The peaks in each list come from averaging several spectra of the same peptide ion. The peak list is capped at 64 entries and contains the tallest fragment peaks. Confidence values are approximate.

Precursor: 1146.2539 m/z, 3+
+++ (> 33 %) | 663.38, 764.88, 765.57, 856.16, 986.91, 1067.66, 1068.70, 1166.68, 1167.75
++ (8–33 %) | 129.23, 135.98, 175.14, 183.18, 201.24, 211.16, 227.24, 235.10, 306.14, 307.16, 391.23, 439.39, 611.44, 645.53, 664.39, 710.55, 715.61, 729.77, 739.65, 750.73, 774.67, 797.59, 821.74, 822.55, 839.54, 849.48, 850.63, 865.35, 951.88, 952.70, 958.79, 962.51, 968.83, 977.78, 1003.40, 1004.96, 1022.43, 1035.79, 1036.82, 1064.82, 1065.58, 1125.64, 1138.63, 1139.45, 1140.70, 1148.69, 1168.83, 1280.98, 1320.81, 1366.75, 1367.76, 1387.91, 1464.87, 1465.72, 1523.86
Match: RGVNVLAEIDVPGHALSWGVGYPSLWPSATC[Carbamidomethyl]K (confidence 0.99)
Modifications: carbamidomethylation on C31
Explained intensity: 58%
Order taken from the database: R1-A7, I9-D10, P12-G13, A15-L16, W18-V20, Y22-S24, P27-T30, C31-K32
Explained peaks: 307.16: y2, 663.38: y6, 849.48: y7, 962.51: y8, 1366.75: y12, 710.55: b7, 839.54: b8, 1067.66: b10, 1166.68: b11, 1320.81: b13, 729.77: b14^2, 821.74: b16^2, 865.35: b17^2, 1064.82: b21^2, 1387.91: b26^2, 391.23: y3-NH3, 1148.69: b11-H2O, 856.16: b17-H2O^2, 977.78: b19-H2O^2, 611.44: a6, 129.23: a1 or y1-H2O, 764.88: b15^2 or b22^3, 986.91: b19^2 or b28^3, 1140.70: precursor-H2O^3, 664.39: y6 M+1, 850.63: y7 M+1, 1068.70: b10 M+1, 1167.75: b11 M+1, 1367.76: y12 M+1

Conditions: The sample analysed here came from Zea mays. Fragmentation method: HCD. Low-resolution MS/MS; allow 0.5 m/z on fragment masses.